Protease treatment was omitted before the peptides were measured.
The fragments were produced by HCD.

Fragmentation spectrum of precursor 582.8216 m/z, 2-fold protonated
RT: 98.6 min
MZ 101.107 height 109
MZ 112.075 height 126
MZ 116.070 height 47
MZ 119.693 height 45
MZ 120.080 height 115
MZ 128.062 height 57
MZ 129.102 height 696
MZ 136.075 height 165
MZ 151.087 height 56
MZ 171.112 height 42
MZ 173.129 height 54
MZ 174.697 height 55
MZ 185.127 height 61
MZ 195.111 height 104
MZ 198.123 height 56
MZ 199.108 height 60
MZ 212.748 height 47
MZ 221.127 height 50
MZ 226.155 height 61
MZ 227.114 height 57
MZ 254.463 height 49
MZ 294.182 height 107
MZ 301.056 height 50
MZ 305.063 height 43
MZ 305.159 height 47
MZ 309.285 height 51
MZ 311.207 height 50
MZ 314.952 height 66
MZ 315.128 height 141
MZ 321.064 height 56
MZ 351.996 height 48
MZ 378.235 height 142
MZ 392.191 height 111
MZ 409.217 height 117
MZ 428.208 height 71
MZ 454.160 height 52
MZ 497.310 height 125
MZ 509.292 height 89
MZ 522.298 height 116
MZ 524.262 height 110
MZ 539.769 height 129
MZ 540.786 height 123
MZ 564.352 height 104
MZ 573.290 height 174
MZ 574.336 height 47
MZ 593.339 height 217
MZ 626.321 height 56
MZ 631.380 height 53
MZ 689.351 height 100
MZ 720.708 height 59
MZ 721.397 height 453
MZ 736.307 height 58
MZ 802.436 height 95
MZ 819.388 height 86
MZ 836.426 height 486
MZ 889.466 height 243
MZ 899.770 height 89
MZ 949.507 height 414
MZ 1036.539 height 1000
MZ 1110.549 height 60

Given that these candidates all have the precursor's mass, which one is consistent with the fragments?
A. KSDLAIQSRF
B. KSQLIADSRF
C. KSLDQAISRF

KSLDQAISRF, choice C. Match counts for b and y ions: 4 for A, 3 for B and 7 for C.

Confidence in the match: firm, 99%
What each peak is: 1036.539 (y9), 836.426 (y7), 721.397 (y6), 949.507 (y8), 593.339 (y5), 315.128 (int. DQA), 409.217 (y3), 522.298 (y4), 120.080 (imm(F)), 392.191 (y3-NH3), 101.107 (a1), 185.127 (int. AI), 199.108 (b2-NH3), 198.123 (b2-H2O), 311.207 (b3-H2O), 305.159 (y2-NH3)